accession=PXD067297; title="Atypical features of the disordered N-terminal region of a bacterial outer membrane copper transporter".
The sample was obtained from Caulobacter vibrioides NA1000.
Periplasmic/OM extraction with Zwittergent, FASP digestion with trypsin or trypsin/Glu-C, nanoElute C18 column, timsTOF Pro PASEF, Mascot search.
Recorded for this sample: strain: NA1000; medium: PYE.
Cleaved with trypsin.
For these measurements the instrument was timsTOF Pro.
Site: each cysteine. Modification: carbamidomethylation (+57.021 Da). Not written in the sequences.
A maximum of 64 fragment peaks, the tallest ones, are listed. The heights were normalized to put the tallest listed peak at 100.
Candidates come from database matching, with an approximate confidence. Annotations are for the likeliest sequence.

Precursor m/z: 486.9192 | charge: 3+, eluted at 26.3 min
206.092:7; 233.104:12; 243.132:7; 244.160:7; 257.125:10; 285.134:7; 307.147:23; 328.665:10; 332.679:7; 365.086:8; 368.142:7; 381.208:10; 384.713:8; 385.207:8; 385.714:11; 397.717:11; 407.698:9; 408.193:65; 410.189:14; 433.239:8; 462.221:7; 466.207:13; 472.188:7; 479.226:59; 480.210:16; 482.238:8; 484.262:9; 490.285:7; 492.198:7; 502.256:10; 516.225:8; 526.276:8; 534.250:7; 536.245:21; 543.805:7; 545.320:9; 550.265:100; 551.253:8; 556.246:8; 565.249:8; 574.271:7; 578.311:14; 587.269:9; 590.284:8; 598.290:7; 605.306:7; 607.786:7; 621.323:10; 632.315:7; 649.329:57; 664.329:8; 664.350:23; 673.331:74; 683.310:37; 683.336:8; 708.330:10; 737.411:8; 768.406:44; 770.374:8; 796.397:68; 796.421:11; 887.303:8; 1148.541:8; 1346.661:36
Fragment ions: y2 (307.147), y3 (408.193), y4 (479.226), y5 (550.265), y10(2+) (574.271), y12(2+) (673.331), b6 (649.329), b7 (796.397), b10(2+) (526.276), y12-H2O(2+) (664.329), a7 (768.406), int. PTHEA (536.245), int. PTHEAF (683.310)
Putative peptide: LPTHEAFIAATCK
Conf.: 0.99
Modifications: only the fixed ones
Monoisotopic mass: 1457.7337 Da
Mass error: +1.4 ppm
Matched intensity: 54%
Cleavages seen: 8 of 12
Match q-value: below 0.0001
Source protein: Tryptophan halogenase (CCNA_00828, A0A0H3C4P5)
Taxon: Caulobacter vibrioides
Precursor neutral mass: 1457.736 Da
Order taken from the database: P2-T3, H4-A6, C12-K13